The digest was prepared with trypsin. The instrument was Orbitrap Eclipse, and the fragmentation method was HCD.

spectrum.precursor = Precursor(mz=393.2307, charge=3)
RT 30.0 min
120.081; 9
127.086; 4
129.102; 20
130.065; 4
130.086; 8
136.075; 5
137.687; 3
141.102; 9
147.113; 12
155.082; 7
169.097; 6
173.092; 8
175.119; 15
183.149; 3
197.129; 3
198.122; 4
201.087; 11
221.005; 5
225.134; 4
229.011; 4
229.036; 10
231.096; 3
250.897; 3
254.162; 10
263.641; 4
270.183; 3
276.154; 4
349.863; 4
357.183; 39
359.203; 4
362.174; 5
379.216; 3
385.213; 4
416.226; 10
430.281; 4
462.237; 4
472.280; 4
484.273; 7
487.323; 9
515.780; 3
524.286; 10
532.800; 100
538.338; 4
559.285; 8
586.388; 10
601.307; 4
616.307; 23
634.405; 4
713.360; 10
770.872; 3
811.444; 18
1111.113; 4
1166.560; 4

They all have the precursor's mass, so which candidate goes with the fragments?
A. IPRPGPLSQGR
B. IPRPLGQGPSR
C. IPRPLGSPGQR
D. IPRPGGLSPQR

B, sequence IPRPLGQGPSR. Matches among the b and y ions: 4 for A, 8 for B, 6 for C and 4 for D.

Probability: 0.99
Labelled peaks: 175.119 (y1), 183.149 (a2), 263.641 (y5-18^2+), 359.203 (y3), 416.226 (y4), 484.273 (y9^2+), 524.286 (y10-17^2+), 532.800 (y10^2+), 601.307 (y6), 634.405 (b6), 811.444 (y8)